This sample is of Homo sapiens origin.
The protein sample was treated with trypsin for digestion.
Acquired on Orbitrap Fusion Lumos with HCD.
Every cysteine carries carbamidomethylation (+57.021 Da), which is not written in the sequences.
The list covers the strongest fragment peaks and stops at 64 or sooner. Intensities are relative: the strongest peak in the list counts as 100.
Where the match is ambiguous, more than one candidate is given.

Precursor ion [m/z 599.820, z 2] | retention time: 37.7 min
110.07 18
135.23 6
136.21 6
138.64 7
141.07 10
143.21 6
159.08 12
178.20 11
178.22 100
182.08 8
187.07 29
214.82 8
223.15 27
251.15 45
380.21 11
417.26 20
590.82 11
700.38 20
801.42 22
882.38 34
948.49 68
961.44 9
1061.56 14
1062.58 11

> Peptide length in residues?
9 residues long.

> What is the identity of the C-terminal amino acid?
The residue is arginine (R).

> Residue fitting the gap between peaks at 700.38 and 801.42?
Measured gap 101.04 versus residue mass 101.05: a match to threonine (T).

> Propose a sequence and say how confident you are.
#1 HLFTPADK(gg)R, almost certain

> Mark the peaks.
{"y2": 417.26, "y5": 700.38, "y6": 801.42, "y7": 948.49, "y8": 1061.56, "b2": 251.15, "b3-H2O": 380.21, "a2": 223.15, "p-H2O++": 590.82, "AD-CO internal": 159.08, "AD internal": 187.07, "imm(H)": 110.07}

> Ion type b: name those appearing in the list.
b2.